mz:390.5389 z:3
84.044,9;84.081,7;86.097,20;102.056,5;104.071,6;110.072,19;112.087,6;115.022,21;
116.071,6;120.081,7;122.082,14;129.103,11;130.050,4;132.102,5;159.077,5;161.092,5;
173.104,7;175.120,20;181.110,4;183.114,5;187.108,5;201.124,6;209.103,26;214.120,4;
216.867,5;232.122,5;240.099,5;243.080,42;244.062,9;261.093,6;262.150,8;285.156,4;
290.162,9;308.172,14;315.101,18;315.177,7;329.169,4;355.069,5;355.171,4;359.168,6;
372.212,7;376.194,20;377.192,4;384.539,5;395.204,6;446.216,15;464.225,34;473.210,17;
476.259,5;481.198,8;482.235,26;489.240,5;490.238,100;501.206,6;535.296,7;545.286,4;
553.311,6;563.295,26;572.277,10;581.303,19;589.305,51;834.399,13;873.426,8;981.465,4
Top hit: HAVSSVVNNSR
Assignment confidence: 0.99
Other contenders: none
Monoisotopic mass: 1168.5949 Da
Intensity explained: 59%
Protein match: Abasic site processing protein HMCES (HMCES, Q96FZ2)
Residues: 250-260
Species: Homo sapiens
Order not shown by the fragments: H1-A2
Interpreted peaks: y1 +R = 175.120, y2 +S = 262.150, y3 +N = 376.194, y4 +N = 490.238, y5 +V = 589.305, b2 +HA = 209.103, b3 +V = 308.172, b4 +S = 395.204, b5 +S = 482.235, b6 +V = 581.303, y3-NH3 = 359.168, y4-NH3 = 473.210, y5-NH3 = 572.277, b3-H2O = 290.162, b4-H2O = 377.192, b5-H2O = 464.225, b6-H2O = 563.295, b9-NH3++ = 446.216, b10-H2O++ = 489.240, a2 = 181.110, a6 = 553.311, precursor-H2O+++ = 384.539, internal-VS = 187.108, internal-VN = 214.120, H immonium = 110.072, R-NH3 immonium = 112.087

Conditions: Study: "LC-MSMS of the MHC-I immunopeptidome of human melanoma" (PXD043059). This sample is of Homo sapiens origin. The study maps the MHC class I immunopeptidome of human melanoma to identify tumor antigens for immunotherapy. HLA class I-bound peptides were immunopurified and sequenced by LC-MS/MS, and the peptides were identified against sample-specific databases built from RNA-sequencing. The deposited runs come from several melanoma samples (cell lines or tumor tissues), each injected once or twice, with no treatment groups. Sample conditions: extract: MHC class I immunoprecipitated peptides. Note that the peptides were measured with no protease digestion. The instrument used was orbitrap.